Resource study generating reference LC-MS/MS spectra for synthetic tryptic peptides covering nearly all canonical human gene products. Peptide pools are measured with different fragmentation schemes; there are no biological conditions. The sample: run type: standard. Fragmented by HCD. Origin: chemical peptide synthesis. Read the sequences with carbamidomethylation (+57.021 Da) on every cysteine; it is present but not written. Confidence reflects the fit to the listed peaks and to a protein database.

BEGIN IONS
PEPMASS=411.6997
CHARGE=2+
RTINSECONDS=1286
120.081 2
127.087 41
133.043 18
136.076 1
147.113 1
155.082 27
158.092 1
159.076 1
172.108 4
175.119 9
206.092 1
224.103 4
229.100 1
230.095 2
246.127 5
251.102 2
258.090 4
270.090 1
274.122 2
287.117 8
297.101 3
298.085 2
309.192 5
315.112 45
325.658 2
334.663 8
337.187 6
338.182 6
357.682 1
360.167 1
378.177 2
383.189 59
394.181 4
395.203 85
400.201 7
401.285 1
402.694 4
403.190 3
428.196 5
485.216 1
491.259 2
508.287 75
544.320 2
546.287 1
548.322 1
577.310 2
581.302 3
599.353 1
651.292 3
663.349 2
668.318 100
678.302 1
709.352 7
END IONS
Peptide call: GPCLGYR
Confidence in the match: very strong, 99%
Other candidates: none in contention
PTMs: only the fixed ones | Formula: C35H55N11O10S | Mass error: -0.7 ppm | Cleavages seen: 6 of 6 | Observed mass: 821.385 Da | Order taken from the database: none
Identified fragments: [(127.087, "a2"), (133.043, "imm. C(cam)"), (136.076, "imm. Y"), (155.082, "b2"), (158.092, "y1-NH3"), (175.119, "y1"), (230.095, "internal PC-CO"), (246.127, "internal CL-CO"), (258.090, "internal PC"), (274.122, "internal CL"), (287.117, "a3"), (297.101, "b3-H2O"), (315.112, "b3"), (334.663, "y5²⁺"), (338.182, "y2"), (378.177, "y3-NH3"), (383.189, "y6²⁺"), (395.203, "y3"), (400.201, "a4"), (402.694, "precursor-H2O²⁺"), (403.190, "precursor-NH3²⁺"), (428.196, "b4"), (485.216, "b5"), (491.259, "y4-NH3"), (508.287, "y4"), (651.292, "y5-NH3"), (668.318, "y5")]